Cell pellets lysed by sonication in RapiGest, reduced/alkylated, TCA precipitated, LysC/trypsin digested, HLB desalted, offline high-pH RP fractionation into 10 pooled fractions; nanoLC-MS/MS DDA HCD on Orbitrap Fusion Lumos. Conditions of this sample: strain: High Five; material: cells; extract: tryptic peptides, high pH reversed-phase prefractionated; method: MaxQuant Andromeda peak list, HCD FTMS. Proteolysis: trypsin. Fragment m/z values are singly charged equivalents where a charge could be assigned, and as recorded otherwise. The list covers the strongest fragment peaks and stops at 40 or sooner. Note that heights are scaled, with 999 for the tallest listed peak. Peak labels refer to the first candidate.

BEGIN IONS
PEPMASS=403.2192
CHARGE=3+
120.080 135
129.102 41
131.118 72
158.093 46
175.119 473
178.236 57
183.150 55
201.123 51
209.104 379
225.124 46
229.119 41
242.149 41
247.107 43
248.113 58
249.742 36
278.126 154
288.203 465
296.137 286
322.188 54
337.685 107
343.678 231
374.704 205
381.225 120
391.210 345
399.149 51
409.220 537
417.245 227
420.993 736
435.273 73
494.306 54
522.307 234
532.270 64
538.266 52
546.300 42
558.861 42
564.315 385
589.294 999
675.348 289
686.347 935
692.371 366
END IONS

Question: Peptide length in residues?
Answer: The peptide is 11 residues long.

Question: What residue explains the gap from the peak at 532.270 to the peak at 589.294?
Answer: Taking the difference yields 57.024, in agreement with glycine (G), residue mass 57.021.

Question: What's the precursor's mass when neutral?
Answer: Mass (neutral) 1206.636 Da, computed as (m/z − 1.00728) × 3.

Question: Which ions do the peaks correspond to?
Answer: 158.093 = y1-NH3, 175.119 = y1, 201.123 = SL internal, 209.104 = b2, 278.126 = b3-H2O, 288.203 = y2, 296.137 = b3, 343.678 = y6^2, 381.225 = a4, 391.210 = b4-H2O, 399.149 = PGDE internal, 409.220 = b4, 417.245 = y3, 494.306 = a5, 522.307 = b5, 532.270 = y4, 589.294 = y5, 686.347 = y6

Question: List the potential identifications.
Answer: HASLLPGDELR (confident, 99%)